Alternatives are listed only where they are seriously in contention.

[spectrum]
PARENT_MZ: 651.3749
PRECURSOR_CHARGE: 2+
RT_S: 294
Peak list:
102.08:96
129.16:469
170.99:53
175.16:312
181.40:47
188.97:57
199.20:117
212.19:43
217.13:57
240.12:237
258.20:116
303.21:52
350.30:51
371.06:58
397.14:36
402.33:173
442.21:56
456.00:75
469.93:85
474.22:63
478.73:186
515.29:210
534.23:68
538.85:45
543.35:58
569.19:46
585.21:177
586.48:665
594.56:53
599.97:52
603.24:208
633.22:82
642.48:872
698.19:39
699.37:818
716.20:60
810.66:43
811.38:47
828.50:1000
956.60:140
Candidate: ESEKELALVKR (confident)
PTMs: none; Precursor mass error: +0.1 ppm; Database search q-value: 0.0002; Measured neutral mass: 1300.735 Da
Fragment assignments: a1 = 102.08; y1 = 175.16; a2 = 188.97; b2-H2O = 199.20; b2 = 217.13; y2 = 303.21; y3 = 402.33; b4-H2O = 456.00; y8-H2O^2+ = 469.93; b4 = 474.22; y8^2+ = 478.73; y4 = 515.29; y9^2+ = 543.35; b5-H2O = 585.21; y5 = 586.48; b5 = 603.24; parent-H2O^2+ = 642.48; b6-H2O = 698.19; y6 = 699.37; b6 = 716.20; y7-H2O = 810.66; y7-NH3 = 811.38; y7 = 828.50; y8 = 956.60

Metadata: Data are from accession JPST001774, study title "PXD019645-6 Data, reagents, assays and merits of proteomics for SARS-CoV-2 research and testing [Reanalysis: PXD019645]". Protein digestion was performed with trypsin. The mass spectrometer used for acquisition was Orbitrap Fusion Lumos. The fragment scans are low resolution (about ±0.5 m/z).